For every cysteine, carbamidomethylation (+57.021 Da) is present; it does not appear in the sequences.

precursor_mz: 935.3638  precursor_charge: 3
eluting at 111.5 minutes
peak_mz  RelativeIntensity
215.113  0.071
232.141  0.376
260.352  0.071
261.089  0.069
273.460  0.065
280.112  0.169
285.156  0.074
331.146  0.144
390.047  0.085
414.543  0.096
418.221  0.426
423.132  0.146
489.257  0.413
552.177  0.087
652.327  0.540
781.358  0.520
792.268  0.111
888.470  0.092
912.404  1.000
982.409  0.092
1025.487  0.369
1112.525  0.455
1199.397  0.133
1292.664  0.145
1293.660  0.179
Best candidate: CFDEGGGSGSYDDGCQSLMEYAWGR, probability 90%
PTMs: only the fixed ones
Molecular formula: C116H162N32O44S3
Calculated mass: 2803.0585 Da
Mass error: +4.0 ppm
Bonds covered: 10 of 24
Protein match: p53 apoptosis effector related to PMP-22 (Perp, Q9JK95)
Position in protein: 51-75
Protein's organism: Mus musculus
Measured neutral mass: 2803.070 Da
Residues whose order the peaks leave open: C1-D3, G5-Q16, G24-R25
Fragment assignments: 232.141 (y_2 +GR), 418.221 (y_3 +W), 489.257 (y_4 +A), 652.327 (y_5 +Y), 781.358 (y_6 +E), 912.404 (y_7 +M), 1025.487 (y_8 +L), 1112.525 (y_9 +S), 423.132 (b_3 +CFD), 552.177 (b_4 +E), 215.113 (y_2-NH3), 792.268 (b_8-H2O), 280.112 (a_2), 261.089 (internal-ME)

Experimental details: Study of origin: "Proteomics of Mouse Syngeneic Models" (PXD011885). Taxon: Mus musculus. Conditions of this sample: strain: 4T1; tumor type: breast cancer; extract: membrane-enriched fraction. The proteins were cleaved with trypsin. Mass spectrometer: Q Exactive. Fragmentation method: HCD.